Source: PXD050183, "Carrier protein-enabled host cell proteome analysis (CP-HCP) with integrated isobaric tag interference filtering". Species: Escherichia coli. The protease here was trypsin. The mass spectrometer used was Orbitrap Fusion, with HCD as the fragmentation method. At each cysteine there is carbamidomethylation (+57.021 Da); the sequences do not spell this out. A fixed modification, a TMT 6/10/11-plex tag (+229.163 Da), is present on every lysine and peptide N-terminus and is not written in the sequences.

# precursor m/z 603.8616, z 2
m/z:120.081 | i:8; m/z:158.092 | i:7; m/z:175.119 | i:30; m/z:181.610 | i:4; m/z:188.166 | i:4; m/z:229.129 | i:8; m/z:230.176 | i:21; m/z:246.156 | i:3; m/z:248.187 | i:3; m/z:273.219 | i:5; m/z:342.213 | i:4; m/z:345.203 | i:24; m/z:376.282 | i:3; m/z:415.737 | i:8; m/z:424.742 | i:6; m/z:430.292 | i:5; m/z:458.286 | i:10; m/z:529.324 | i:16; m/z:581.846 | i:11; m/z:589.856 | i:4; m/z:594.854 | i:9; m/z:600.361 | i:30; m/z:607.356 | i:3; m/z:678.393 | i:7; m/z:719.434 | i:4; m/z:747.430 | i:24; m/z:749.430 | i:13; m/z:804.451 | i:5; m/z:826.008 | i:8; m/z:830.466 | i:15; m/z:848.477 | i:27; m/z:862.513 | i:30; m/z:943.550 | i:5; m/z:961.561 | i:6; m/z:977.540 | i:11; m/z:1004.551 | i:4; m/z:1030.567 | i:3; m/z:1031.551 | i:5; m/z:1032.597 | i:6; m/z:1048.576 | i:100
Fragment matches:
- y1 +R, 175.119
- y2 +A, 246.156
- y5 +FTL, 607.356
- y6 +A, 678.393
- y7 +A, 749.430
- y8 +L, 862.513
- b1 +D, 345.203
- b2 +L, 458.286
- b3 +A, 529.324
- b4 +A, 600.361
- b5 +F, 747.430
- b6 +T, 848.477
- b7 +L, 961.561
- b8 +A, 1032.597
- y1-NH3, 158.092
- y2-NH3, 229.129
- y3-NH3, 342.213
- b6-H2O, 830.466
- b7-H2O, 943.550
- a2, 430.292
- a5, 719.434
- precursor-H2O 2+, 594.854
- Imm-F, 120.081
Call: DLAAFTLAR (confidence 99%)
Modified residues: only the fixed ones; Calculated monoisotopic mass: 1205.6971 Da; Precursor mass error: +9.6 ppm; Matched intensity: 59%; Bonds covered: 8 of 8; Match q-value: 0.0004; Taxon: Escherichia coli; Stretches of unproven order: none